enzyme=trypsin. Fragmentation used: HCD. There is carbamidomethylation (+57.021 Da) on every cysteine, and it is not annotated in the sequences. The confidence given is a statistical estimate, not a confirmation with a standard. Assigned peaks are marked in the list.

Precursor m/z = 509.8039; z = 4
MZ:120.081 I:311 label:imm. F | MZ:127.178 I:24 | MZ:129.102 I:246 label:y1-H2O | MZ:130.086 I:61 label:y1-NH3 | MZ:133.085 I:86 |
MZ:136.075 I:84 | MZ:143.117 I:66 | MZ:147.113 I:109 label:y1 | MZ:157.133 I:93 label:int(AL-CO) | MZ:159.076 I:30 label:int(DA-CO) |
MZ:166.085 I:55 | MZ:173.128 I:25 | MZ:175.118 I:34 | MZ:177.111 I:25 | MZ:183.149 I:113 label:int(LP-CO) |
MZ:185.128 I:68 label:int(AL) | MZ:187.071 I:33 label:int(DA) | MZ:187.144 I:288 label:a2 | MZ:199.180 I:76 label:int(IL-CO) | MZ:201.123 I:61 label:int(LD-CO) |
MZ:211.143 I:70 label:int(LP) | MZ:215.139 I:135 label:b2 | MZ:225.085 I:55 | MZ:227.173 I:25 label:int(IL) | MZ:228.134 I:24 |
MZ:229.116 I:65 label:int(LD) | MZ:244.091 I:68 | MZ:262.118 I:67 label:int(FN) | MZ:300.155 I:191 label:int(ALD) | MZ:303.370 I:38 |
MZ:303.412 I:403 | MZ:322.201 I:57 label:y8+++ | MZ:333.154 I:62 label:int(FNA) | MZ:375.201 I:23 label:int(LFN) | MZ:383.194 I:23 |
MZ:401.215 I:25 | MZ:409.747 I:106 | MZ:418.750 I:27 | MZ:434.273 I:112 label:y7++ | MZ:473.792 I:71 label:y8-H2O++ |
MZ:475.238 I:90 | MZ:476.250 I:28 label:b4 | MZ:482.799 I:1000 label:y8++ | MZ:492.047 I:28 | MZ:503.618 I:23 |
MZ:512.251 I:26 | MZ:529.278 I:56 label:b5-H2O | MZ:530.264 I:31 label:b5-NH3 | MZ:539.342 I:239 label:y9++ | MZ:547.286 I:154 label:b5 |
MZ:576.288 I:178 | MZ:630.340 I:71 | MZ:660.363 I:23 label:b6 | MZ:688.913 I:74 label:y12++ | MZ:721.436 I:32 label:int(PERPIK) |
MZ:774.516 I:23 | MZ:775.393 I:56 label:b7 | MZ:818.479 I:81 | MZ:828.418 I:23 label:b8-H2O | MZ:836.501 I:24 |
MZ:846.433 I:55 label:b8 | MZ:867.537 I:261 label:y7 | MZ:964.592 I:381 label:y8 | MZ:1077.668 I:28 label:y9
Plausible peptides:
#1 TLFNALDAILPPERPIKK (prob. 0.99)
Modifications: none
Calculated monoisotopic mass: 2035.1830 Da
Bonds covered: 10 of 17
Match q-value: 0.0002
Measured neutral mass: 2035.186 Da